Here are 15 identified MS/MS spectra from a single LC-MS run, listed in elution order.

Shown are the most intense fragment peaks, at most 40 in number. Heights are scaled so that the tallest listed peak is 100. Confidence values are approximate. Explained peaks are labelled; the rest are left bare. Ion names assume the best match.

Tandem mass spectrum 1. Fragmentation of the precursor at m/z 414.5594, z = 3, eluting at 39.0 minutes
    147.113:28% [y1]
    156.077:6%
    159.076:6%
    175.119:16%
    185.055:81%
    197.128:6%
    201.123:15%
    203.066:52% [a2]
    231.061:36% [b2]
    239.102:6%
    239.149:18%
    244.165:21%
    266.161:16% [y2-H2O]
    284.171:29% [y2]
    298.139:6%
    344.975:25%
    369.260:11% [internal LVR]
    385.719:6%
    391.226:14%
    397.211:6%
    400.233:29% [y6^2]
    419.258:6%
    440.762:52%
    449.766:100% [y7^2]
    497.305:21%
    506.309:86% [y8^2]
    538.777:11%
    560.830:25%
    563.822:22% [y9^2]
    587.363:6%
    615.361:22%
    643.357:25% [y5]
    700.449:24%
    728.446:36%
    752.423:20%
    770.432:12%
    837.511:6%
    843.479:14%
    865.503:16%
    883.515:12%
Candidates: {"DDLVRPYVHK": "almost certain"}

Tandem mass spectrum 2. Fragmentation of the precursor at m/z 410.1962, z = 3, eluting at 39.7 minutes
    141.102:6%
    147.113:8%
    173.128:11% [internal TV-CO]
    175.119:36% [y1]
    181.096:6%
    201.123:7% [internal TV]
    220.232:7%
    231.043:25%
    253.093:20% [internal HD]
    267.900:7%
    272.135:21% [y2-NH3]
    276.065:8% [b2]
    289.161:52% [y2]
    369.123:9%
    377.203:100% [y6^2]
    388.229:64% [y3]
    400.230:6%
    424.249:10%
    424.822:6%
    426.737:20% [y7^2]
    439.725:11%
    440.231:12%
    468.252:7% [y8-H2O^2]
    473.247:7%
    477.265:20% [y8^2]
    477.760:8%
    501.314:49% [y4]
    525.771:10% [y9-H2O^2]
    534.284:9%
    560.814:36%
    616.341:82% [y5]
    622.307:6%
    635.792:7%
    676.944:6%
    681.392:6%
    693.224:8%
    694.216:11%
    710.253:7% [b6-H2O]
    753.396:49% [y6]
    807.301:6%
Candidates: {"C[+57.0215]N[+0.9840]TVHDIVNR": "almost certain"}

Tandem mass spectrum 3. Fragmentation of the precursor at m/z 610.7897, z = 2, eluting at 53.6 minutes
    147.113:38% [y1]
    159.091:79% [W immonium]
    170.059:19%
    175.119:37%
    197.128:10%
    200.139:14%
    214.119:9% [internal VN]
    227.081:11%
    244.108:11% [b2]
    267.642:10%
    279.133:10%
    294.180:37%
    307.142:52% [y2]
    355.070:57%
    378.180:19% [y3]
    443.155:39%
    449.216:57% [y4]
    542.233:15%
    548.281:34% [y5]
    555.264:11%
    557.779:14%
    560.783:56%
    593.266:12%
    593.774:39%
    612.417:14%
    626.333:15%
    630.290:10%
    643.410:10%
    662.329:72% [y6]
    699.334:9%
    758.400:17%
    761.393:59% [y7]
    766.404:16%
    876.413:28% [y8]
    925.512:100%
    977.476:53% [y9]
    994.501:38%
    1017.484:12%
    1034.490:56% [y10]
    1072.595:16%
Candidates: {"WGTDVNVAAC[+57.0215]K": "almost certain"}

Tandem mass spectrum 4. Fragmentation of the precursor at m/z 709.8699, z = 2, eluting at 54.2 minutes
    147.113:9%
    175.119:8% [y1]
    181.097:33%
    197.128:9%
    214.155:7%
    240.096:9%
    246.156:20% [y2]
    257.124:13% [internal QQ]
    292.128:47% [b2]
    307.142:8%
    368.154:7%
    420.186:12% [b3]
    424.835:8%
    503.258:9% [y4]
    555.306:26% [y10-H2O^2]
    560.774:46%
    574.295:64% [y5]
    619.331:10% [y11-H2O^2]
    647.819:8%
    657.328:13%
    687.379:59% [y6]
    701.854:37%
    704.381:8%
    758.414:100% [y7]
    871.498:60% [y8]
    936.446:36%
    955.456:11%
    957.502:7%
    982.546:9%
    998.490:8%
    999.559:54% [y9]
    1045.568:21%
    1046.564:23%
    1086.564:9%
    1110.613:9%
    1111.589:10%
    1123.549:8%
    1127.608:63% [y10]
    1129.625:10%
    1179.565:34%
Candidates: {"YQQQLALAQEAR": "almost certain"}

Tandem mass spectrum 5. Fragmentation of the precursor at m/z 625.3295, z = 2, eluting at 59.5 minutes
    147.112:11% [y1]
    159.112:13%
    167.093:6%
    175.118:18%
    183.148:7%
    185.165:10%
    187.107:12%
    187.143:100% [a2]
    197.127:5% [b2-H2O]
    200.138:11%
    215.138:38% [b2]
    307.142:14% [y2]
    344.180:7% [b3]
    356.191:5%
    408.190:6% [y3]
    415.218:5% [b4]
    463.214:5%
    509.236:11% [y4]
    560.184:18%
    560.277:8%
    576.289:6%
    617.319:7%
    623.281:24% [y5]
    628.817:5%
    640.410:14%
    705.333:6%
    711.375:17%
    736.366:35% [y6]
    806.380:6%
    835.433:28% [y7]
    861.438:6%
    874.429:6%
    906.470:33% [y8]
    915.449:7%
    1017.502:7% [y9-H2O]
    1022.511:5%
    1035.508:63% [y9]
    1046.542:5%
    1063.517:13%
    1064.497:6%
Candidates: {"TLEAVLNTTC[+57.0215]K": "almost certain"}

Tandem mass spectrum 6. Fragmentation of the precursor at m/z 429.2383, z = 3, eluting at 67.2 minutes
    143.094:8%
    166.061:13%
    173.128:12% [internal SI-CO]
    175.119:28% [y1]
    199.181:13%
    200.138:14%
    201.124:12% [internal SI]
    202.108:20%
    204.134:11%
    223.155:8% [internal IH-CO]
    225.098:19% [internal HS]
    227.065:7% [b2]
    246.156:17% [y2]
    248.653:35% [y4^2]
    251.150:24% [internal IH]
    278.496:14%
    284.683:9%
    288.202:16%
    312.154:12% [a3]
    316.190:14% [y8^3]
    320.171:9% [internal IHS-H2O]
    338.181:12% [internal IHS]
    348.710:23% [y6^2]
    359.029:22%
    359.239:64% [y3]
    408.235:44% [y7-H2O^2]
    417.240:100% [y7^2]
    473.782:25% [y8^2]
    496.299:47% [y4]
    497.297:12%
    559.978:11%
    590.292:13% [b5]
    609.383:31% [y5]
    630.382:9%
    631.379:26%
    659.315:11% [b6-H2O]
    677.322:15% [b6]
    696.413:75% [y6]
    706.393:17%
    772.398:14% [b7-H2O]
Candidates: {"[-17.0265]-QDIIHSIHLAR": "almost certain"}

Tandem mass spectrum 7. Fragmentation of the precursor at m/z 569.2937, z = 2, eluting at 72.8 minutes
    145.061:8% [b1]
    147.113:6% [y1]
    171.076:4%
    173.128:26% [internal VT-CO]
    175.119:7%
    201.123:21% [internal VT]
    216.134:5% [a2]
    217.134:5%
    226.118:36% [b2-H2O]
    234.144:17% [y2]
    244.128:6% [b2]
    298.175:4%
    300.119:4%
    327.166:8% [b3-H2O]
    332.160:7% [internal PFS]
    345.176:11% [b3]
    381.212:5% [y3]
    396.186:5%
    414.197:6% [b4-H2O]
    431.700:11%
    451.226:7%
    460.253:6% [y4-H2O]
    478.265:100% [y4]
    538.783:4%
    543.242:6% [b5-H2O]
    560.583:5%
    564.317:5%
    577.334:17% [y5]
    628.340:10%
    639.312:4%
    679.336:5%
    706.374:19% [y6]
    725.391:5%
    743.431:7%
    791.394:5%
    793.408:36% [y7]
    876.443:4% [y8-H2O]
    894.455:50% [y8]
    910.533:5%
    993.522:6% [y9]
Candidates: {"[+43.0058]-TVTSEVPFSK": "almost certain"}

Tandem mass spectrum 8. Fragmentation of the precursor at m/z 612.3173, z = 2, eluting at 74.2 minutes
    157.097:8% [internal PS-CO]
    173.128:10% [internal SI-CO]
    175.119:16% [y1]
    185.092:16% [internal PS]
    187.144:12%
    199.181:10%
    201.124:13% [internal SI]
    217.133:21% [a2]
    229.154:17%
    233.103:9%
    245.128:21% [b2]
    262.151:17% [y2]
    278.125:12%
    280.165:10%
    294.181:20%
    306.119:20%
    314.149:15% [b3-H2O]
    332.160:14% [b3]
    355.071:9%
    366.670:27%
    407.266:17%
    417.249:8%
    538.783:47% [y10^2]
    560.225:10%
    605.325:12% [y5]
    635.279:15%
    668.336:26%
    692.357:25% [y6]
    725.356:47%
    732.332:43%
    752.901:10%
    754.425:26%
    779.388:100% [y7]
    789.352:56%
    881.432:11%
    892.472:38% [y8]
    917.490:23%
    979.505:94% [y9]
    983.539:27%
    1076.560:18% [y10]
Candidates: {"FPSISSLTESR": "almost certain"}

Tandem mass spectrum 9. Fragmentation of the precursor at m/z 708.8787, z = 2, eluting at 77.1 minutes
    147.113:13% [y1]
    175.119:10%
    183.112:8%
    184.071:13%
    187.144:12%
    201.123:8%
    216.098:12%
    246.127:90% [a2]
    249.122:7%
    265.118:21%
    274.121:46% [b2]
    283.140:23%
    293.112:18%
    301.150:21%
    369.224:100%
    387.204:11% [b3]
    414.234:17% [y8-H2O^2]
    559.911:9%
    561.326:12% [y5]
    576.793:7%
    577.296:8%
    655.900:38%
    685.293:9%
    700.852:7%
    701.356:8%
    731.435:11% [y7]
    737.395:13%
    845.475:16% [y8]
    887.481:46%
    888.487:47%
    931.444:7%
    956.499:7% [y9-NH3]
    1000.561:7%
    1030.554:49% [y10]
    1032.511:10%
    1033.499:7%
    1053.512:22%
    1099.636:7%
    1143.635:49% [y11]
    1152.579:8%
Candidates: {"C[+57.0215]ILGQNGISDLVK": "almost certain"}

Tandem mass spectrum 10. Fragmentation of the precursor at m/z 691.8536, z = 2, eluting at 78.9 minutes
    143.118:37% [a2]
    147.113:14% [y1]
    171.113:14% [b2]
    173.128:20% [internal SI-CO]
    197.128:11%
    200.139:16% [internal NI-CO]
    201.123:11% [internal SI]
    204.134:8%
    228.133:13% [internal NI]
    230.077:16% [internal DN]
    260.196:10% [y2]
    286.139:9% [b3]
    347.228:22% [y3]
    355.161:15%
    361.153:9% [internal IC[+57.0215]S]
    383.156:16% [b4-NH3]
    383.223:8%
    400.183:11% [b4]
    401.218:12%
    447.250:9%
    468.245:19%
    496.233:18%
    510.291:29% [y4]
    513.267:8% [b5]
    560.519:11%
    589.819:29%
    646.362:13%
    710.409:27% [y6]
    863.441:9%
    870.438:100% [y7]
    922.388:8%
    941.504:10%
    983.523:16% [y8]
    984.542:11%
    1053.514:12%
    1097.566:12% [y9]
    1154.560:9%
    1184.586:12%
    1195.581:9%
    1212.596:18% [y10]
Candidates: {"GLDNIC[+57.0215]SIYSLK": "almost certain"}

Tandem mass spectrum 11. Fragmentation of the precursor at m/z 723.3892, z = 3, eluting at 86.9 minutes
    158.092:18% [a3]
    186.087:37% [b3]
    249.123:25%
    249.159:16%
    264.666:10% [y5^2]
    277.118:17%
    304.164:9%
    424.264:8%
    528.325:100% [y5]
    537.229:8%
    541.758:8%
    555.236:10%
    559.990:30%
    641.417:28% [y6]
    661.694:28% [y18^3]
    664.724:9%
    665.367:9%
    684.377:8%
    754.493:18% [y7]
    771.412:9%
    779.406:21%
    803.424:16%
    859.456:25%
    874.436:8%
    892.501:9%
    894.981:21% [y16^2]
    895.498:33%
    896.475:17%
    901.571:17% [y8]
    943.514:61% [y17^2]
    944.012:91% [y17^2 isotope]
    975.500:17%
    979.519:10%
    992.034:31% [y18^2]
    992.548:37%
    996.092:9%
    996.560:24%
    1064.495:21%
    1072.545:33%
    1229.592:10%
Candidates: {"GAGPPPIQDGEFTFLLPAGRK": "highly likely"}

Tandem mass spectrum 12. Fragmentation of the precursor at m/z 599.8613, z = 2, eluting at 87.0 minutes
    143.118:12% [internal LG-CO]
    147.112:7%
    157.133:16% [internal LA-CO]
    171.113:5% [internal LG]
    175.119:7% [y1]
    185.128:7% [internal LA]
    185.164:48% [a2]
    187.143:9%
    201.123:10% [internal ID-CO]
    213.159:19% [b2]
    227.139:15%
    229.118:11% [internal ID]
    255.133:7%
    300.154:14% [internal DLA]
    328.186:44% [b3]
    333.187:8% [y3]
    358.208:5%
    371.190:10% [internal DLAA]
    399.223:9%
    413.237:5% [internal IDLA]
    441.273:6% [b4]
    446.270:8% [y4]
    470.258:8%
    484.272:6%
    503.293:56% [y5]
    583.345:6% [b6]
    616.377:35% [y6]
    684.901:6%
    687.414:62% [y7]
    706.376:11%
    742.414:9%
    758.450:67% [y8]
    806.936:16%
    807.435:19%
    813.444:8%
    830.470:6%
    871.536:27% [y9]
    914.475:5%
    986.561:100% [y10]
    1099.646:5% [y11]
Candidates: {"VIDLAALGITGR": "almost certain"}

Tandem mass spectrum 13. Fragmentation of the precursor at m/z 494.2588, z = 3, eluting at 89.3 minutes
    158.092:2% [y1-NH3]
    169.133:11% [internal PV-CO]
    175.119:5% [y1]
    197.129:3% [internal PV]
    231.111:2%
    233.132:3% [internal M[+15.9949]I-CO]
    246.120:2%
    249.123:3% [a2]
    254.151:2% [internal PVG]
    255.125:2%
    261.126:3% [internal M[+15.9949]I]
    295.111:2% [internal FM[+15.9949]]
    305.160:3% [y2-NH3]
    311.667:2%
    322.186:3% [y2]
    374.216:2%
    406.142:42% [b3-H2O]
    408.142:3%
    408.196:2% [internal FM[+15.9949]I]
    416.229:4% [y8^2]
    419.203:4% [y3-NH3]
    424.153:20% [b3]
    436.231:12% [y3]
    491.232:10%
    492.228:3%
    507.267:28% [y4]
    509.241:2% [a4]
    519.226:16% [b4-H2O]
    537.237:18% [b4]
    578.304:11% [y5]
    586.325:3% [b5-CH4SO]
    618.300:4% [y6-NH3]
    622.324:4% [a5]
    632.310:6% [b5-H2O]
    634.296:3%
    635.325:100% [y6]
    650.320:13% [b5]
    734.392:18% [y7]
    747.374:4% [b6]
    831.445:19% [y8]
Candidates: {"EFM[+15.9949]ILPVGAANFR": "almost certain"}

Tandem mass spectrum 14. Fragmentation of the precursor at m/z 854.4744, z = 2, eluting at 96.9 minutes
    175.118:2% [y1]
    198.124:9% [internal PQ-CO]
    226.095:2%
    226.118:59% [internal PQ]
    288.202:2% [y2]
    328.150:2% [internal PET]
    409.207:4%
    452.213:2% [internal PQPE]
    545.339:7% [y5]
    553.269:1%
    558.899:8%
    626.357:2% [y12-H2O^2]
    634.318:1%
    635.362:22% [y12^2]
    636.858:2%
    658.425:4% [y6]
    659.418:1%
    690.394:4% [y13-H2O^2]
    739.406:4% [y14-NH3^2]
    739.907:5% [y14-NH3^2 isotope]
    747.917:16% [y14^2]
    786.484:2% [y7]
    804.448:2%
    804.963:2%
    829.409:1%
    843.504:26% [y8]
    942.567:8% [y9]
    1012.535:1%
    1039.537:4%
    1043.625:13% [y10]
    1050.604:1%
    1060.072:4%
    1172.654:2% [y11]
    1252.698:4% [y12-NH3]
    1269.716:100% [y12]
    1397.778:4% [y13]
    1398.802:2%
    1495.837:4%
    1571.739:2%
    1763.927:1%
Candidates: {"[+43.0058]-GLPQPETVGQLGTVLR": "almost certain"}

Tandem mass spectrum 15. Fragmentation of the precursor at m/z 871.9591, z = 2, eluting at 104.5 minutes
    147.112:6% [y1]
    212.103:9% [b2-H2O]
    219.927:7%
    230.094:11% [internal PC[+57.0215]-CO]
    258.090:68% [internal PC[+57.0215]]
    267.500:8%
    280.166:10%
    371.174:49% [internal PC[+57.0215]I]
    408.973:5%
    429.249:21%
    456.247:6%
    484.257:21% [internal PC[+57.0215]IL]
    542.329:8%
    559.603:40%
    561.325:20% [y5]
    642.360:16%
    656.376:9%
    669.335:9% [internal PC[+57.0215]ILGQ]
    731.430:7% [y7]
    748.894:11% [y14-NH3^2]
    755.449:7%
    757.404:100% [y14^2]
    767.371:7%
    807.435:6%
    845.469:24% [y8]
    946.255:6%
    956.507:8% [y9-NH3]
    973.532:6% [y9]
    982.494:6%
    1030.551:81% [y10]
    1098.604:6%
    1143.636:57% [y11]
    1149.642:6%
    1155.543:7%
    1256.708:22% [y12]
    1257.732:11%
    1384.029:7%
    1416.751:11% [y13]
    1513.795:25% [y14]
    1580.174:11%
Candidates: {"[+43.0058]-SVPC[+57.0215]ILGQNGISDLVK": "almost certain"}

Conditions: The specimen is from Homo sapiens. Sample details: strain: NB4; material: cells; medium: RPMI-1640; method: label-free nanoLC-MS/MS, Q Exactive, Top10 HCD. Fragment ions were generated by HCD.